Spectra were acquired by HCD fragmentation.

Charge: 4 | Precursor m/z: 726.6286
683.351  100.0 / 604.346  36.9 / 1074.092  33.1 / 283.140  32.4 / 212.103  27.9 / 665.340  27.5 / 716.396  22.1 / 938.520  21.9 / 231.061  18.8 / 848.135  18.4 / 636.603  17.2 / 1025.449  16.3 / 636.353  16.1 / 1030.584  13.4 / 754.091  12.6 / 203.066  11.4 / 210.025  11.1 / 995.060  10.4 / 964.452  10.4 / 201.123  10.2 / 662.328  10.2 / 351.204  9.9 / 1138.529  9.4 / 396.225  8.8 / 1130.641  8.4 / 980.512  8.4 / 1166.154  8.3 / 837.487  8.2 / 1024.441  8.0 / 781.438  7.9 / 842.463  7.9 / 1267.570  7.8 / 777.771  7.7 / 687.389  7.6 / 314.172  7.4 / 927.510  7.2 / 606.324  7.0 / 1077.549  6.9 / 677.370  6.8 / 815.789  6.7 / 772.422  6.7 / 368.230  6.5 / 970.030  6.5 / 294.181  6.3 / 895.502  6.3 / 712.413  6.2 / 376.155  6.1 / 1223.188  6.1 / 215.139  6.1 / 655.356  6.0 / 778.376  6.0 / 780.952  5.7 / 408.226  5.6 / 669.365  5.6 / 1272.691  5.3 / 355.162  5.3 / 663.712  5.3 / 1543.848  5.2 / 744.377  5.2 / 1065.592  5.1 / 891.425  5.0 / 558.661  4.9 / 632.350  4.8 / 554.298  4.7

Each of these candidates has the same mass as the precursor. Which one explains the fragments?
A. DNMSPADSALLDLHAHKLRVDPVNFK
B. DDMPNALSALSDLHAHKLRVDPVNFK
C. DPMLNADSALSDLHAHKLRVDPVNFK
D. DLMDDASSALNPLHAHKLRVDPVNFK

B, i.e. DDMPNALSALSDLHAHKLRVDPVNFK.

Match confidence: secure
Fragment ions: a2 (203.066), b2 (231.061), int(PNA) (283.140), y2 (294.181), int(PNAL) (396.225), y3 (408.226), int(PNALSA) (554.298), y14 3+ (558.661), y5 (604.346), y23 4+ (636.353), y23 4+ iso1 (636.603), y17 3+ (663.712), y18 3+ (687.389), y12 2+ (712.413), y19 3+ (716.396), y20 3+ (754.091), y13-NH3 2+ (772.422), y21 3+ (777.771), y13 2+ (780.952), y22 3+ (815.789), y14 2+ (837.487), y23 3+ (848.135), y16 2+ (938.520), y17 2+ (995.060), y18 2+ (1030.584), y19-NH3 2+ (1065.592), y19 2+ (1074.092), y20 2+ (1130.641), y21 2+ (1166.154), y22 2+ (1223.188), y13-NH3 (1543.848)